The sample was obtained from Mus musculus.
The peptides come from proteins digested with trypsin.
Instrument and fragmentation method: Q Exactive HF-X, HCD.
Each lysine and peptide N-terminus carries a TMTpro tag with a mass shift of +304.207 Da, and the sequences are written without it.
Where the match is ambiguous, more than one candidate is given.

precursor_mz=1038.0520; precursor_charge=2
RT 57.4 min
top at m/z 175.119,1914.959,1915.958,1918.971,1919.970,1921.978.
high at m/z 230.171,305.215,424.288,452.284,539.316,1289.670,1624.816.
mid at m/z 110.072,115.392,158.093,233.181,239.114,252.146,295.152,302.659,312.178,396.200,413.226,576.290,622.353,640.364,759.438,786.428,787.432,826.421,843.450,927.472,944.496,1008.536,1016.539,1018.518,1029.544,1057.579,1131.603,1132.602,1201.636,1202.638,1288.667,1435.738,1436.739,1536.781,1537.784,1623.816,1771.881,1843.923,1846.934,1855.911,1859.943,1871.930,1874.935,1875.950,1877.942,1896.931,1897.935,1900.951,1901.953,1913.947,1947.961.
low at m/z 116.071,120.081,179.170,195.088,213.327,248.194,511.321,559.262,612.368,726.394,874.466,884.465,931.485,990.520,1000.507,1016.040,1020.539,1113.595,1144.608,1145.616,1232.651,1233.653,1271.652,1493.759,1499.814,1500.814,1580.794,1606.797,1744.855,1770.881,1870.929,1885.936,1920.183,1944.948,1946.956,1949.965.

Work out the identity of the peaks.
175.119 (y1) | 312.178 (y2) | 413.226 (y3) | 576.290 (y4) | 786.428 (y6) | 843.450 (y7) | 944.496 (y8) | 1057.579 (y9) | 1144.608 (y10) | 1201.636 (y11) | 1288.667 (y12) | 1435.738 (y13) | 1536.781 (y14) | 1623.816 (y15) | 452.284 (b1) | 539.316 (b2) | 640.364 (b3) | 787.432 (b4) | 874.466 (b5) | 931.485 (b6) | 1018.518 (b7) | 1131.603 (b8) | 1232.651 (b9) | 1289.670 (b10) | 1499.814 (b12) | 158.093 (y1-NH3) | 295.152 (y2-NH3) | 396.200 (y3-NH3) | 559.262 (y4-NH3) | 826.421 (y7-NH3) | 927.472 (y8-NH3) | 1606.797 (y15-NH3) | 622.353 (b3-H2O) | 1000.507 (b7-H2O) | 1113.595 (b8-H2O) | 1271.652 (b10-H2O) | 424.288 (a1) | 511.321 (a2) | 612.368 (a3) | 759.438 (a4) | 990.520 (a7) | 1029.544 (p-NH3++) | 239.114 (int. TH) | 110.072 (immonium H) | 120.081 (immonium F) | 305.215 (intact tag) | 1132.602 (b8 isotope) | 1145.616 (y10 isotope) | 1202.638 (y11 isotope) | 1233.653 (b9 isotope) | 1436.739 (y13 isotope) | 1500.814 (b12 isotope) | 1624.816 (y15 isotope)

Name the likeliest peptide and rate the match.
FSTFSGSITGPLYTHR - 99%

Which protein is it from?
Neurofilament medium polypeptide (Nefm, P08553), residues 410 to 425.

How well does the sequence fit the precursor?
The m/z should be 1038.0477 in theory, so the error is +4.2 ppm.

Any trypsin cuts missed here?
Missed cleavages: none.